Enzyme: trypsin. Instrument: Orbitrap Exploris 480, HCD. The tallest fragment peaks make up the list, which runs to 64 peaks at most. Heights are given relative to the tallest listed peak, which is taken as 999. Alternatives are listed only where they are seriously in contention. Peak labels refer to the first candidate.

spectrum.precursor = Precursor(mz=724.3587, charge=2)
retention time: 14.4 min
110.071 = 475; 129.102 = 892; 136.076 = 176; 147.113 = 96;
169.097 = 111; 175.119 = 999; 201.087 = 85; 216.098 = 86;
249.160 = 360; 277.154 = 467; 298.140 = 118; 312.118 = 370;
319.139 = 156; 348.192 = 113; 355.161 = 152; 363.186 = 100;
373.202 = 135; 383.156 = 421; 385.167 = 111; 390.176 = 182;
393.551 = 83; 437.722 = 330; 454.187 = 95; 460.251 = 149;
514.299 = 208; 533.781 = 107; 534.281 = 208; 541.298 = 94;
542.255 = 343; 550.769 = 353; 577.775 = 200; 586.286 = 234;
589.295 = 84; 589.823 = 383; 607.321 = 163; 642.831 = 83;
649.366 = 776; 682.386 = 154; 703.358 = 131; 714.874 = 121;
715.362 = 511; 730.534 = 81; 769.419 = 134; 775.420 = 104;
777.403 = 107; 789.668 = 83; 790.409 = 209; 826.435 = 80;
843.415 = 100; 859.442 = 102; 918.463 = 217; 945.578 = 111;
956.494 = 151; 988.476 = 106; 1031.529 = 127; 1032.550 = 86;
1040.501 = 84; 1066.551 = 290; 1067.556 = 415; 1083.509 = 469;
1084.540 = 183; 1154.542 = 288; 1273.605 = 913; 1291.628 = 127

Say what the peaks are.
175.119 y1+; 460.251 y4+; 589.295 y5+; 373.202 y6++; 437.722 y7++; 550.769 y9++; 586.286 y10++; 642.831 y11++; 277.154 b2+; 348.192 b3+; 988.476 b8+; 1273.605 b11+; 1083.509 y9-NH3+; 542.255 y9-NH3++; 1154.542 y10-NH3+; 577.775 y10-NH3++; 249.160 a2+; 715.362 p-H2O++; 169.097 int. AP; 201.087 int. EA; 298.140 int. APE; 136.076 immonium Y

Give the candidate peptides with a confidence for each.
#1 YLAPEEREAVDR, 90%

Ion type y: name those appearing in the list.
y1, y4, y5, y6, y7, y9, y10 and y11.

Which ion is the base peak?
The signal at m/z 175.119 is annotated y1+: the last residue (R), charge 1+.